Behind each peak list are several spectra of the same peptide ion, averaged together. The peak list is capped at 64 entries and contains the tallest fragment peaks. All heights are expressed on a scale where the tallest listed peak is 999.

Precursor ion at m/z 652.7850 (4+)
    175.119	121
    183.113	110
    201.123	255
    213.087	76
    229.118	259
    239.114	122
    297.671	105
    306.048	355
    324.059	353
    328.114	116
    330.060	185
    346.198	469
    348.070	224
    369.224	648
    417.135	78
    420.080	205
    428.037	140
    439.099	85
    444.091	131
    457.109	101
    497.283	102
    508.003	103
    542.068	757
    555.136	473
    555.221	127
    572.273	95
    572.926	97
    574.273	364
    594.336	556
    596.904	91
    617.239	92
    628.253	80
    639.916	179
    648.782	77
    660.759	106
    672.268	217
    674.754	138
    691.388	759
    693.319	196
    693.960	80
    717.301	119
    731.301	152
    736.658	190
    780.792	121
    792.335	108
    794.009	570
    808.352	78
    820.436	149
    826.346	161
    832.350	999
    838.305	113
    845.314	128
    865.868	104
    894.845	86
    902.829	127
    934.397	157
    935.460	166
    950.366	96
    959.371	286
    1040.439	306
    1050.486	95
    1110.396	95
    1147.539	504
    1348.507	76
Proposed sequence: IDGDKPDHDDDTHPDDEPPQPPR
Probability: 0.99
Formula: C108H158N32O44
Calculated monoisotopic mass: 2607.1110 Da
Share of listed intensity explained: 63%
Organism: Escherichia coli
Order not fixed by the main ion series: G3-D4, P6-D7, T12-H13
Interpreted peaks:
| m/z | ion |
|---|---|
| 175.119 | y1+ |
| 201.123 | a2+ |
| 213.087 | int. PD |
| 229.118 | b2+ |
| 239.114 | int. TH |
| 297.671 | y5++ |
| 328.114 | int. PDD |
| 346.198 | y6++ |
| 369.224 | y3+ |
| 497.283 | y4+ |
| 574.273 | y10++ |
| 594.336 | y5+ |
| 596.904 | b16+++ |
| 639.916 | b17+++ |
| 672.268 | b18+++ |
| 691.388 | y6+ |
| 693.319 | y12++ |
| 693.960 | y18+++ |
| 731.301 | b13++ |
| 736.658 | y19+++ |
| 794.009 | y21+++ |
| 808.352 | y14++ |
| 820.436 | y7+ |
| 832.350 | y22+++ |
| 865.868 | y15++ |
| 894.845 | b16++ |
| 934.397 | y16++ |
| 935.460 | y8+ |
| 950.366 | b17-H2O++ |
| 959.371 | b17++ |
| 1040.439 | y18++ |
| 1050.486 | y9+ |
| 1147.539 | y10+ |

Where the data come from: Sampled organism(s): Escherichia coli. Fragmentation = HCD.